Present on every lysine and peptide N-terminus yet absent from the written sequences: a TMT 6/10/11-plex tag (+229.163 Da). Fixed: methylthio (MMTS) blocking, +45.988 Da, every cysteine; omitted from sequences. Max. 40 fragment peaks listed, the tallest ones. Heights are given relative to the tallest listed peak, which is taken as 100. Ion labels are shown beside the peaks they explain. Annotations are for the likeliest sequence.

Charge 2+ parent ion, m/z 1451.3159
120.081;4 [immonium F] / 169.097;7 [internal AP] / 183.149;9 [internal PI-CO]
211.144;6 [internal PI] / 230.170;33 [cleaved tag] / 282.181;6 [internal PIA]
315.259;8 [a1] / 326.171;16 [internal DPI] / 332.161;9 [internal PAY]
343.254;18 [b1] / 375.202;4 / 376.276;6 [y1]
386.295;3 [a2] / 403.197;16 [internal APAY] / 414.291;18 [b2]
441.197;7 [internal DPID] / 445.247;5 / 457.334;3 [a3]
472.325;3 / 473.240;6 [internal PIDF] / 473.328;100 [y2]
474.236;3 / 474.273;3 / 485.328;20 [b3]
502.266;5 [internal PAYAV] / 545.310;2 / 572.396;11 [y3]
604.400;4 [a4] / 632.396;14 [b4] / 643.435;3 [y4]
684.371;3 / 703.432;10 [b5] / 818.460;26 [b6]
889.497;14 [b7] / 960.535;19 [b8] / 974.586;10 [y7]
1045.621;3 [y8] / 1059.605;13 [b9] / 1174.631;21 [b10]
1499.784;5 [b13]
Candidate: IAAFADAAVDPIDFPIAPAYAVPK
Match probability: 99%
Close rivals: -
PTMs: only the fixed ones
Calculated monoisotopic mass: 2900.6094 Da
Intensity explained: 95%
Bond coverage: 17 of 23
Taxon: Oryctolagus cuniculus
Precursor neutral mass: 2900.617 Da
Order not fixed by the main ion series: P11-D13, F14-I16, P18-Y20

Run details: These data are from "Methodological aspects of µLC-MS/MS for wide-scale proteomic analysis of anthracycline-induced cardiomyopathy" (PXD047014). organism=Oryctolagus cuniculus. LV myocardium lysed in SDC/urea, TCEP/MMTS, acetone precipitation, Lys-C/trypsin digestion, TMT 10-plex labelling and pooling, high-pH reversed-phase fractionation, microflow (HALO C18, 1 mm) or nanoflow LC on Q Exactive Plus, positive mode MS2. Sample conditions: strain: New Zealand White; material: left ventricular myocardium; tmt channels: daunorubicin-treated and saline control, 3 animals each. Peptides were produced with trypsin as the protease. Precursor fragmentation: HCD.